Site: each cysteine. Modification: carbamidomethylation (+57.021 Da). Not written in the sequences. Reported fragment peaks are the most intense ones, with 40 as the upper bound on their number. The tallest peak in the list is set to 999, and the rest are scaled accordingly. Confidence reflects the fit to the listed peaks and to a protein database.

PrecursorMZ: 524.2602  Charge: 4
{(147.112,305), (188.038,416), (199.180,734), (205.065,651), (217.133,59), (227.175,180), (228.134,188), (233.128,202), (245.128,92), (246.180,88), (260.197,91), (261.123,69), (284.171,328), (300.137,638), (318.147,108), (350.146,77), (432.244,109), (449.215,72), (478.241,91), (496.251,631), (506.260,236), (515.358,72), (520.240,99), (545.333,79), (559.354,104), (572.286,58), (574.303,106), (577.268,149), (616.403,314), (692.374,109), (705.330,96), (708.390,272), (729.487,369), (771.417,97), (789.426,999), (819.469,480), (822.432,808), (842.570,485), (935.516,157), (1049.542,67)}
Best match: TSSPFIEEGPPYPPVPDHK - 90%
Mods: none
Chemical formula: C97H140N22O30
Calculated monoisotopic mass: 2093.0106 Da
Mass error: +0.5 ppm
Matched intensity: 30%
Backbone bonds with an ion: 7 of 18
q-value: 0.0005
Protein: Serine/threonine-protein phosphatase Pgam5, mitochondrial (pgam-5, Q09422)
Protein positions: 165-183
Taxon: Caenorhabditis elegans
Measured neutral mass: 2093.012 Da
Interpreted peaks: 147.11: y1, 284.17: y2, 350.15: internal PDH, 449.22: internal VPDH, 478.24: y4-H2O, 496.25: y4, 506.26: internal PPVPD, 520.24: b5, 692.37: y6, 771.42: y7-H2O, 789.43: y7, 1049.54: y9

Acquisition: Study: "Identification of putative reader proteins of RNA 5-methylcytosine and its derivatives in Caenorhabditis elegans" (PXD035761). The sample originates from Caenorhabditis elegans. Conditions of this sample: material: whole worm lysate, RNA bait pulldown; time: gravid adult; medium: NGM plates with E. coli HB101. Digestion was done with trypsin. Spectrometer: Q Exactive. These are deconvoluted peaks, so an ion of higher charge, the precursor included, can appear at its 1+ m/z.